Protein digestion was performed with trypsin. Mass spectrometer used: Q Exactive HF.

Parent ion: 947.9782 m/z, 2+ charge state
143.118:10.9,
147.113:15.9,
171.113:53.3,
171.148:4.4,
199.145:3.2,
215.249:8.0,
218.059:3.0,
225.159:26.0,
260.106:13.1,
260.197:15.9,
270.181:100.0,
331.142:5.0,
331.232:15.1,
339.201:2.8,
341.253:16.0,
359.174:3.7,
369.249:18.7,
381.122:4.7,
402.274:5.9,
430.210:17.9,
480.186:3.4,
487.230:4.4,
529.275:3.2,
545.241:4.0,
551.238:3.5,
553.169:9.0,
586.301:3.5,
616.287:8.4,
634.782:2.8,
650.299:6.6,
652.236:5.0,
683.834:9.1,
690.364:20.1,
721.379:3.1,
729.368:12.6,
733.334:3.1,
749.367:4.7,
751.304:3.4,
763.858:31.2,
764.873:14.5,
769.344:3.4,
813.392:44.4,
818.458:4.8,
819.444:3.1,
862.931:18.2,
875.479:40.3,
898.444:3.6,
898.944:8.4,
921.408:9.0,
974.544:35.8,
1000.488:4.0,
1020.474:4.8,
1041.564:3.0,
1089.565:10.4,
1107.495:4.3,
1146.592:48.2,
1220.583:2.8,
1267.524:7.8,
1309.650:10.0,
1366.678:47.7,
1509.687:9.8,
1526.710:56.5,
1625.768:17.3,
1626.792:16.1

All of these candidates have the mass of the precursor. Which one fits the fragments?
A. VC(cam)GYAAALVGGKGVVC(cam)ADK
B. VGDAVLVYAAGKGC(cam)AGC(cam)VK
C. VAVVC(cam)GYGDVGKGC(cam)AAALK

Best fit: C

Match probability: 99%
Identified fragments: 143.118 is a2; 147.113 is y1; 171.113 is b2; 171.148 is internal VV-CO; 199.145 is internal VV; 218.059 is internal C(cam)G; 260.106 is internal VC(cam); 260.197 is y2; 270.181 is b3; 331.232 is y3; 341.253 is a4; 359.174 is internal VVC(cam); 369.249 is b4; 381.122 is internal C(cam)GY; 402.274 is y4; 430.210 is internal AVVC(cam); 529.275 is b5; 586.301 is b6; 683.834 is y14++; 690.364 is y7; 749.367 is b7; 763.858 is y15++; 813.392 is y16++; 818.458 is y8; 862.931 is y17++; 875.479 is y9; 898.444 is y18++; 921.408 is b9; 974.544 is y10; 1020.474 is b10; 1089.565 is y11; 1146.592 is y12; 1309.650 is y13; 1366.678 is y14; 1509.687 is y15-NH3; 1526.710 is y15; 1625.768 is y16